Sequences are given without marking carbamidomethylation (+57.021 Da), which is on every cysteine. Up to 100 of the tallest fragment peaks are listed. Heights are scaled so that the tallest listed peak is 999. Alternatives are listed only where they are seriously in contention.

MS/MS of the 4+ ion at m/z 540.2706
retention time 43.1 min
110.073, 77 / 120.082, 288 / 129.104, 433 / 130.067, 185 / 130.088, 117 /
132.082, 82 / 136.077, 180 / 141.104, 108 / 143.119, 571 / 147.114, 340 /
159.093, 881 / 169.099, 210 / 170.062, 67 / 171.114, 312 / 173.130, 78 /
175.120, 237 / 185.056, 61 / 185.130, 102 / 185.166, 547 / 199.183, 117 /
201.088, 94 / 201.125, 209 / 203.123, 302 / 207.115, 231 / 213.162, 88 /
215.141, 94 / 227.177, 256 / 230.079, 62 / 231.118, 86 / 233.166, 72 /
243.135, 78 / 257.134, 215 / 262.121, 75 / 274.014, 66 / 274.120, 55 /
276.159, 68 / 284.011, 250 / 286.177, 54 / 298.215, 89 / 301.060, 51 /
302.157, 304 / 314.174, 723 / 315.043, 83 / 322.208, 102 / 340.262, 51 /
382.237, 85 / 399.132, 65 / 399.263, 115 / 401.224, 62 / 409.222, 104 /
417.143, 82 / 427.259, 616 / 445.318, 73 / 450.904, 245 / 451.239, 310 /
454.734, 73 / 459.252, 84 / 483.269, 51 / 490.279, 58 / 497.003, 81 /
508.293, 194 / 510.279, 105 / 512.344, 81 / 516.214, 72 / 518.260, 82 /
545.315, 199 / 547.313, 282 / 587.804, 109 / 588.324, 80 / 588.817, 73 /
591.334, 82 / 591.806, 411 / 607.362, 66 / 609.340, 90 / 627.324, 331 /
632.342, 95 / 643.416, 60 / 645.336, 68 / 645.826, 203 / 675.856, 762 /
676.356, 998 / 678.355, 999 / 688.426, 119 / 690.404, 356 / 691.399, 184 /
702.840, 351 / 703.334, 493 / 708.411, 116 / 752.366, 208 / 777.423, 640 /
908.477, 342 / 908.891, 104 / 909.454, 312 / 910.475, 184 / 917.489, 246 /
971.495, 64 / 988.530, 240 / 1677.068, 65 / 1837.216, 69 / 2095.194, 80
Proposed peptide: (+43.01)-ADRRIVDDWANDGWGLKK [90%]
Precursor mass error: -8.4 ppm
Precursor neutral mass: 2157.053 Da
Order not shown by the fragments: A1-D2, R3-I5, N11-D12, G13-W14, G15-K17
Marked peaks: Imm-W 159.093 | y1-H2O 129.104 | y12++ 702.840 | y1 147.114 | y8 917.489 | y9 988.530 | y13++ 752.366 | y6 688.426 | y1-NH3 130.088 | y10++ 587.804 | y8++ 459.252 | y4 445.318 | y9-NH3 971.495 | b2 230.079

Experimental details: The sample analysed here came from Homo sapiens. Fragmentation used: HCD.